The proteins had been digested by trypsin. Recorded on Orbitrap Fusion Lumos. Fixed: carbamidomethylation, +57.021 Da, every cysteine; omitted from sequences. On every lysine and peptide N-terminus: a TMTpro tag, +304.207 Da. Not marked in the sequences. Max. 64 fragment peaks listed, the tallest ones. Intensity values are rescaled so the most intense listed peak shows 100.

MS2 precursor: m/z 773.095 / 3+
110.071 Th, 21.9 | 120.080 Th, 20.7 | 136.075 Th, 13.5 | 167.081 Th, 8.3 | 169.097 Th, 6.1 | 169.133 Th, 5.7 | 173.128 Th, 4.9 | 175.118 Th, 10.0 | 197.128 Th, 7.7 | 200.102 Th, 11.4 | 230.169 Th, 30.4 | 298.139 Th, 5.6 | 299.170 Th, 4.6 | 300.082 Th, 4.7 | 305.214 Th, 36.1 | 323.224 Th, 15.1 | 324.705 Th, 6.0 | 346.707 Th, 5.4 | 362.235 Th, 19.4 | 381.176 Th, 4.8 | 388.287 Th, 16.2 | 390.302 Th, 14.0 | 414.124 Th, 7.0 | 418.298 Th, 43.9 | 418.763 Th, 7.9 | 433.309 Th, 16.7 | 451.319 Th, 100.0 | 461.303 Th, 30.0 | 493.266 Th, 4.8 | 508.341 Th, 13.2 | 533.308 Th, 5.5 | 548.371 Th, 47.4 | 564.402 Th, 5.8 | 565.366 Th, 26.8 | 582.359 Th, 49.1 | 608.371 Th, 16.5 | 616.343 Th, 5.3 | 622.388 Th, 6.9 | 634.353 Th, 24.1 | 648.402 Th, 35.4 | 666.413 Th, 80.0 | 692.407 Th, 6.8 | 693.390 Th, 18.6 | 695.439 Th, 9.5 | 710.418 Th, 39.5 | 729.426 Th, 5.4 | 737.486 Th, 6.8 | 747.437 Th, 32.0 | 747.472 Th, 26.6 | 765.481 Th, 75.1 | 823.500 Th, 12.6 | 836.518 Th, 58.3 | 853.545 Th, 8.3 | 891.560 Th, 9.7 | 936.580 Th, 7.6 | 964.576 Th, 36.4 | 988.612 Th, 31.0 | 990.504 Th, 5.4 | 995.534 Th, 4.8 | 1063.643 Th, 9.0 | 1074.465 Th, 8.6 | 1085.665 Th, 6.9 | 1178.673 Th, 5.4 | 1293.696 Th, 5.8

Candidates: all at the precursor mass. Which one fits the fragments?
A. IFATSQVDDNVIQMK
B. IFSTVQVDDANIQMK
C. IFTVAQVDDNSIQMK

Choice C (IFTVAQVDDNSIQMK).

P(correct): 99%
Ion assignments: 451.319 (y1), 582.359 (y2), 710.418 (y3), 823.500 (y4), 418.298 (b1), 565.366 (b2), 666.413 (b3), 765.481 (b4), 836.518 (b5), 964.576 (b6), 1063.643 (b7), 1178.673 (b8), 1293.696 (b9), 433.309 (y1-H2O), 692.407 (y3-H2O), 693.390 (y3-NH3), 648.402 (b3-H2O), 747.472 (b4-H2O), 390.302 (a1), 737.486 (a4), 936.580 (a6), 200.102 (internal-AQ), 299.170 (internal-VAQ), 120.080 (immonium F), 305.214 (intact tag)